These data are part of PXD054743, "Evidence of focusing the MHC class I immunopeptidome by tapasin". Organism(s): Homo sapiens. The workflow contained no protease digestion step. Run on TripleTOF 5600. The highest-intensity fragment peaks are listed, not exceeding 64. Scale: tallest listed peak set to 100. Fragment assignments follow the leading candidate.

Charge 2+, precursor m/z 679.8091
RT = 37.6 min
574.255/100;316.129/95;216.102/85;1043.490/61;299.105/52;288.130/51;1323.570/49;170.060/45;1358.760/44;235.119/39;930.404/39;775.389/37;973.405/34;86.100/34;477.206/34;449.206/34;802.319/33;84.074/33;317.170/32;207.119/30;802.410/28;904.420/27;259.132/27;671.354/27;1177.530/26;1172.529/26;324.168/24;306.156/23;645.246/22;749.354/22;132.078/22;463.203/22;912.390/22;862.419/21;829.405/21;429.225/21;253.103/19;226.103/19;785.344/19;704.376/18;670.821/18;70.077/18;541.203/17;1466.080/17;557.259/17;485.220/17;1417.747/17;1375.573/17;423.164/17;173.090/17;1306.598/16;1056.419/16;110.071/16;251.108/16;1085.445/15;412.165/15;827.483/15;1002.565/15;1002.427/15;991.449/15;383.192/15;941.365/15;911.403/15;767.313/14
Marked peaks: y4+ at 477.206, y5+ at 574.255, y8+ at 930.404, y9+ at 1043.490, y10+ at 1172.529, b2+ at 316.129, b4+ at 557.259, b6+ at 785.344, b10+ at 1177.530, y8-H2O+ at 912.390, b8-NH3+ at 1002.427, a2+ at 288.130, internal-PHA at 306.156, internal-NNPH at 463.203, Imm-H at 110.071
Putative peptide: WEIQNNPHASY [0.99]
Mods: none
Error: -1.1 ppm
Matched intensity: 31%
Backbone bonds with an ion: 7 of 10